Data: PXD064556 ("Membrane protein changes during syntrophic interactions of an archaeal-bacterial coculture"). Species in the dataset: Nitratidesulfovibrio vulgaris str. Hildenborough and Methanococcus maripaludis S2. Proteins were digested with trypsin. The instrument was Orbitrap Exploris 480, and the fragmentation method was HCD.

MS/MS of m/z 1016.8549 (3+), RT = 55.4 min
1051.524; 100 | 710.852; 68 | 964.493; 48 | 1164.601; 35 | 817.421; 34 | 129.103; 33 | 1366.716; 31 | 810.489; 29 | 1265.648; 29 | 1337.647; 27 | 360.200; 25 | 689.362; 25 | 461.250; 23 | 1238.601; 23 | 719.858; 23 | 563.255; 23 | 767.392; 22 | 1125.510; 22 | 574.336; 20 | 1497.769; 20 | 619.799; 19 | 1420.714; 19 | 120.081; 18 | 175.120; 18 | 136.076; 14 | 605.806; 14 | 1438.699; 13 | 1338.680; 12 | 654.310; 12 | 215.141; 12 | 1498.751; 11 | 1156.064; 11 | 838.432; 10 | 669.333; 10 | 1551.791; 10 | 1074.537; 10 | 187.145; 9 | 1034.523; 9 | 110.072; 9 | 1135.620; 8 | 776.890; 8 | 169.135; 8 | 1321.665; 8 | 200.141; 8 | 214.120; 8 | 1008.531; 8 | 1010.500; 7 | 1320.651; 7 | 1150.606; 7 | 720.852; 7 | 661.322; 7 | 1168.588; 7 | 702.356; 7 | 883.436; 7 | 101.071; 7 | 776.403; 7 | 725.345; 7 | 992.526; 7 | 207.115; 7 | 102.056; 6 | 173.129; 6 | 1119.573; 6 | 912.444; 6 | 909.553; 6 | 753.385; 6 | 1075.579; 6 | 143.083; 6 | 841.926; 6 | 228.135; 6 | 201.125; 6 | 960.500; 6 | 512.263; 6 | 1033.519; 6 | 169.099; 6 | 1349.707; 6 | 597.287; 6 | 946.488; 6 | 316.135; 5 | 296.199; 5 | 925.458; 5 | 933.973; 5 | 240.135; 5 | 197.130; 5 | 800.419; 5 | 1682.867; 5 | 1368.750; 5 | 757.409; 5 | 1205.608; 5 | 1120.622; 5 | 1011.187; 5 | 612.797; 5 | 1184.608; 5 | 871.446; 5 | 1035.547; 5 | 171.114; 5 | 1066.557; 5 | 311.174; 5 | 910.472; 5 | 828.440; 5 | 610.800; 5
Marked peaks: 175.120: y1, 360.200: y3, 461.250: y4, 574.336: y5, 689.362: y6, 817.421: y7, 964.493: y8, 1051.524: y9, 1164.601: y10, 1265.648: y11, 1366.716: y12, 1497.769: y13, 201.125: b2, 597.287: b6, 725.345: b7, 838.432: b8, 1125.510: b11, 563.255: b11^2+, 1238.601: b12, 619.799: b12^2+, 1337.647: b13, 669.333: b13^2+, 1438.699: b14, 719.858: b14^2+, 1551.791: b15, 776.403: b15^2+, 841.926: b16^2+, 946.488: y8-18, 1033.519: y9-18, 610.800: b12-18^2+, 1320.651: b13-17, 1420.714: b14-18, 710.852: b14-18^2+, 767.392: b15-18^2+, 883.436: b17-18^2+, 933.973: b18-18^2+, 1034.523: b20-17^2+, 173.129: a2, 1011.187: p-17^3+, 171.114: int LG, 187.145: int TI-28, 197.130: int TI-18, 215.141: int TI, 101.071: Q immonium, 110.072: H immonium, 120.081: F immonium, 1321.665: b13-17 13C
Suggested sequence: LSAMHGQLGDDLVTIMTTLSFQDLTGQR
Confidence in the match: secure
Modified residues: none; Formula: C130H214N36O44S2; Monoisotopic mass: 3047.5056 Da; Precursor mass error: +12.2 ppm; Intensity explained: 67%; Backbone bonds with an ion: 20 of 27; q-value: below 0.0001; Source protein: Chemotaxis protein CheZ, putative (DVU_1458, Q72C26); Order not shown by the fragments: L1-S2, A3-G6, G9-D11, G26-Q27